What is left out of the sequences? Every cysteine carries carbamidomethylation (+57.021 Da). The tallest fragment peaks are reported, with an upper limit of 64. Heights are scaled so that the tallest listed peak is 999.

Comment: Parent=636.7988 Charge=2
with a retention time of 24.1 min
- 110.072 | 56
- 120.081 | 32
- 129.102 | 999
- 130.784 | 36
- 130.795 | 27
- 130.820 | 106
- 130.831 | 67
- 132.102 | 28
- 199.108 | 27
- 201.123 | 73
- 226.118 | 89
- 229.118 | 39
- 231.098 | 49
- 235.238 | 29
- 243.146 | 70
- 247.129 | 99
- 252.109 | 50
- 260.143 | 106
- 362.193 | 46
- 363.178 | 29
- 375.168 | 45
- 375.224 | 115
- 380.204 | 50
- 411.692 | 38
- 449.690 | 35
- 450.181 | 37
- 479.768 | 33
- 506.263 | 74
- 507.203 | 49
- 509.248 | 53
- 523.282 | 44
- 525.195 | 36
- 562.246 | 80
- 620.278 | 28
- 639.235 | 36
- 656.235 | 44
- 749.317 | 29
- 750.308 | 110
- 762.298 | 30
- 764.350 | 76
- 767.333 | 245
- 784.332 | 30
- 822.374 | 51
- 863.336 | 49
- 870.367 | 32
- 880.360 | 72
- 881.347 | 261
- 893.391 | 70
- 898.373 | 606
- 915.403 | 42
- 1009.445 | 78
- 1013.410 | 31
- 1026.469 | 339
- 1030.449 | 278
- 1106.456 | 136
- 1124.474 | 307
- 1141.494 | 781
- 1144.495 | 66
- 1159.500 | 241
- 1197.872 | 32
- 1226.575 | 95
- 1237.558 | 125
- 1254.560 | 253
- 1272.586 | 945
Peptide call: KNHEEEMKDL, probability 99%
Theoretical neutral mass: 1271.5816 Da
Error: +1.1 ppm
Bonds covered: 8 of 9
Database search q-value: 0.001
Protein: Keratin, type I cytoskeletal 10 (KRT10, P13645)
Organism: Homo sapiens
Ions assigned: imm H (110.072); y1 (132.102); b2-17 (226.118); y2-18 (229.118); b2 (243.146); y2 (247.129); internal NH (252.109); internal MK (260.143); b3-18 (362.193); b3-17 (363.178); b6-18(2+) (375.168); y3 (375.224); b3 (380.204); b7(2+) (449.690); y4 (506.263); b4 (509.248); internal HEEE (525.195); b9-18(2+) (562.246); b5-18 (620.278); b6-18 (749.317); b6-17 (750.308); y6 (764.350); b6 (767.333); b7-18 (880.360); b7-17 (881.347); y7 (893.391); b7 (898.373); b8-17 (1009.445); b8 (1026.469); y8 (1030.449); b9-17 (1124.474); b9 (1141.494); y9 (1144.495); prec (1272.586)

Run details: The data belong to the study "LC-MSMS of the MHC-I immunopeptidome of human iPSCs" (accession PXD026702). Taxon: Homo sapiens. Sample details: strain: hiPSC22; material: cells; treatment: untreated; extract: MHC class I immunoprecipitation (W6/32). Take into account that no protease digestion was applied to these peptides. Instrument = Q Exactive HF.